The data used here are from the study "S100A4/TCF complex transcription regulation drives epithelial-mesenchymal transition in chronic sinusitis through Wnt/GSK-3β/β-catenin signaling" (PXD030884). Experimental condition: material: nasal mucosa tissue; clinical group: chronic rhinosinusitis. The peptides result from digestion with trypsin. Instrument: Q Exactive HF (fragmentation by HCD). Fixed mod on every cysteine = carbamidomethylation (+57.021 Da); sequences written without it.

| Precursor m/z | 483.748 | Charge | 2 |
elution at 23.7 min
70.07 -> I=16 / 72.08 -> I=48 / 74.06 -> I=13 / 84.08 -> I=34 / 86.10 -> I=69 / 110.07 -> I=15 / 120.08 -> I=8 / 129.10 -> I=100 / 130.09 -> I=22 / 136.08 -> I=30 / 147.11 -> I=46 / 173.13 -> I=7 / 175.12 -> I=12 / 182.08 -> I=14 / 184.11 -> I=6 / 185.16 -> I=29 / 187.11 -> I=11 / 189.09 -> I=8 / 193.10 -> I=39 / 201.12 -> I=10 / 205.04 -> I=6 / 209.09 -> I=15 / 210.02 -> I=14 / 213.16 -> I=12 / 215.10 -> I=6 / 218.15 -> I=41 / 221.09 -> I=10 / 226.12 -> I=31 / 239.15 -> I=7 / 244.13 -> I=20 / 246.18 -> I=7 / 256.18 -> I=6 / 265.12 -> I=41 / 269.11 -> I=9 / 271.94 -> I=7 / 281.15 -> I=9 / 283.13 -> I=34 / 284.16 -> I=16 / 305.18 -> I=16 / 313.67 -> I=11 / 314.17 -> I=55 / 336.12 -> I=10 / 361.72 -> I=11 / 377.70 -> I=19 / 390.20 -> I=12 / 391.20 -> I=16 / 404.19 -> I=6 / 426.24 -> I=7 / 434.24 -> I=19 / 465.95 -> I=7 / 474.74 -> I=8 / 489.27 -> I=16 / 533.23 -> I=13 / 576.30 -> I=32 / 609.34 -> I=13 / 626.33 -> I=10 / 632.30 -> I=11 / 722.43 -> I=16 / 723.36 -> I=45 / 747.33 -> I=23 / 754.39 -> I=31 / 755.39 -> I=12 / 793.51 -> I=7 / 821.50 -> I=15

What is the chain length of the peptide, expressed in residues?
Peptide length = 9 residues.

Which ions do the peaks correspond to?
imm V 72.08
imm K-NH3 84.08
imm F 120.08
y1-H2O 129.10
y1-NH3 130.09
y1 147.11
y2-NH3 201.12
y2 218.15
b2-H2O 226.12
b2 244.13
y4 390.20
b3 391.20
y8++ 426.24
parent-H2O++ 474.74
y5 489.27
y6 576.30
y7 723.36

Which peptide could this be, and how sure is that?
DKFSVGDAK, probability 0.99

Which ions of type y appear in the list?
y1, y2, y4, y5, y6, y7 and y8.

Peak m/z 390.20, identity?
The annotation at m/z 390.20 is y4, which stands for the last 4 residues (GDAK), charge 1+.

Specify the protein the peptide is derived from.
Tenascin (TNC, P24821), residues 2088 to 2096.